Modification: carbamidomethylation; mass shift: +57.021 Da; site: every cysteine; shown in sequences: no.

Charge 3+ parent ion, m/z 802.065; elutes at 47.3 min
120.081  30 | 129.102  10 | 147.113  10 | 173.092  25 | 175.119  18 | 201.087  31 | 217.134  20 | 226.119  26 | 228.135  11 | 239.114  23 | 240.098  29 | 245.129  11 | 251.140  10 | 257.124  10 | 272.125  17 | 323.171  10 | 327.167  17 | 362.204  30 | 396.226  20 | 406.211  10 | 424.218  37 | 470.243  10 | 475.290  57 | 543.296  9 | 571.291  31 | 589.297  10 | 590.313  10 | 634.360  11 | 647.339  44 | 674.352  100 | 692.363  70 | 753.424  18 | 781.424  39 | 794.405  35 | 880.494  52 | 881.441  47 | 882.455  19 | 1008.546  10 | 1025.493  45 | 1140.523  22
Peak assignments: imm(F) at 120.081 | y1-18 at 129.102 | y1 at 147.113 | y4-17^2 at 173.092 | a2 at 217.134 | int. PQ at 226.119 | int. VQ at 228.135 | b2 at 245.129 | int. QQ at 257.124 | int. PPQ at 323.171 | int. PQT at 327.167 | y4 at 362.204 | int. PPQT at 424.218 | b4 at 470.243 | y5 at 475.290 | a5 at 543.296 | b5 at 571.291 | y6 at 590.313 | int. PPQTPL at 634.360 | y7 at 647.339 | b7 at 781.424 | y8 at 794.405 | b8 at 880.494 | y9 at 881.441 | b9 at 1008.546 | y11 at 1025.493 | y12 at 1140.523
Candidate: FPPQTPLVQQQN(deam)GSSFGDLGSAK
How sure: 98%
Modified residues: deamidation on N12
Molecular formula: C106H162N28O36
Calculated monoisotopic mass: 2403.1707 Da
Matched intensity: 64%
Protein's organism: Homo sapiens
Measured neutral mass: 2403.173 Da
Stretches of unproven order: F1-P2, P3-Q4, P6-L7, G13-S14, G20-A22

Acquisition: The biological material was derived from Homo sapiens. Frag. method: HCD.